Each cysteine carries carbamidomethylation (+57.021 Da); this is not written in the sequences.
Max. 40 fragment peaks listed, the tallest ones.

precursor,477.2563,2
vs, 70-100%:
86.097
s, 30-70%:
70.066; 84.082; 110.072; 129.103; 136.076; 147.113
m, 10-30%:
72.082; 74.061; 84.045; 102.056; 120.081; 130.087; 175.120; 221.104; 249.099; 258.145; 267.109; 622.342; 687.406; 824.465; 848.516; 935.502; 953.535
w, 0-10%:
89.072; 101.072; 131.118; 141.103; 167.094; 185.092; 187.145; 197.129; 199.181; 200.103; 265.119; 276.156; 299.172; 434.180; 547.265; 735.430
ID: EHGQLLEK 0.99
PTMs: none | Share of listed intensity explained: 61% | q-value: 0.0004 | Protein: Exportin-1 (Xpo1, Q6P5F9) | Taxon: Mus musculus | Neutral mass: 952.498 Da | Order taken from the database: G3-L6
Assigned peaks: 86.097 immonium L/I, 129.103 y1-H2O, 110.072 immonium H, 84.082 immonium K-NH3, 147.113 y1, 130.087 y1-NH3, 249.099 b2-H2O, 687.406 y6, 84.045 immonium E-H2O, 102.056 a1, 258.145 y2-H2O, 267.109 b2, 824.465 y7, 434.180 b4-H2O, 547.265 b5-H2O, 276.156 y2, 101.072 immonium Q, 299.172 internal GQL

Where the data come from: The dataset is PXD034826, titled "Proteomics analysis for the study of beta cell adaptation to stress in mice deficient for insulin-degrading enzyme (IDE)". Sampled organism(s): Mus musculus. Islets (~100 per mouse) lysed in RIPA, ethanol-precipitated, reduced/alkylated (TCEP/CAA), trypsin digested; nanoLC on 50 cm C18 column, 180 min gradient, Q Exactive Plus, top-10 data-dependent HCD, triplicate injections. Digestion was done with trypsin. Note that fragments of known charge are reported as if singly charged.